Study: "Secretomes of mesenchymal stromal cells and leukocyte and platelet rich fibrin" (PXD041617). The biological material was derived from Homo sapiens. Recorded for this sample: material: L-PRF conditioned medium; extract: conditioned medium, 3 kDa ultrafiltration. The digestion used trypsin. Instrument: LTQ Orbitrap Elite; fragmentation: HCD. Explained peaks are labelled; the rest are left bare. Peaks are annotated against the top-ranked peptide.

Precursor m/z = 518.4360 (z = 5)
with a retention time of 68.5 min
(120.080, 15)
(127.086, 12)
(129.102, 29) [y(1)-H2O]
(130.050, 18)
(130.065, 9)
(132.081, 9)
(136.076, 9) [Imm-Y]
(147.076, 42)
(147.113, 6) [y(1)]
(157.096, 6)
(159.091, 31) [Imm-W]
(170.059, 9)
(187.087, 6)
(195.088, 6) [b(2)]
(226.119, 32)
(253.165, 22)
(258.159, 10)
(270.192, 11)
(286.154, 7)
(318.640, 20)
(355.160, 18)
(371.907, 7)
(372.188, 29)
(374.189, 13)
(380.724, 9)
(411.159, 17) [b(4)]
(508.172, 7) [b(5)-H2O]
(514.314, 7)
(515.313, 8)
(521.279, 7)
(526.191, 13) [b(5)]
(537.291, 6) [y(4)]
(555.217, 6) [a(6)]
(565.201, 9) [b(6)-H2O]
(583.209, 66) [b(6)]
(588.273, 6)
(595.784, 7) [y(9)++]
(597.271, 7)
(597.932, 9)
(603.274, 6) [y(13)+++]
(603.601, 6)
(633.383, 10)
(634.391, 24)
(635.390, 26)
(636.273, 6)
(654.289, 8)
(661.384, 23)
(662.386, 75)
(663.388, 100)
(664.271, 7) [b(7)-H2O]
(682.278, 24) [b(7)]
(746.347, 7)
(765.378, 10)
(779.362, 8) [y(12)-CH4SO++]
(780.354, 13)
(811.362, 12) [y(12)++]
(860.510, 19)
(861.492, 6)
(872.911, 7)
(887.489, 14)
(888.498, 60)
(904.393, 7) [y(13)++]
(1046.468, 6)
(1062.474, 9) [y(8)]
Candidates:
1) HGTDDGVVWMNWKGSW[Dioxidation]YSM[Oxidation]RK 65%
2) HGTDDGVVWM[Oxidation]NWKGSW[Dioxidation]YSMRK 15%
Same sequence; the site is what is uncertain.
Measured neutral mass: 2587.144 Da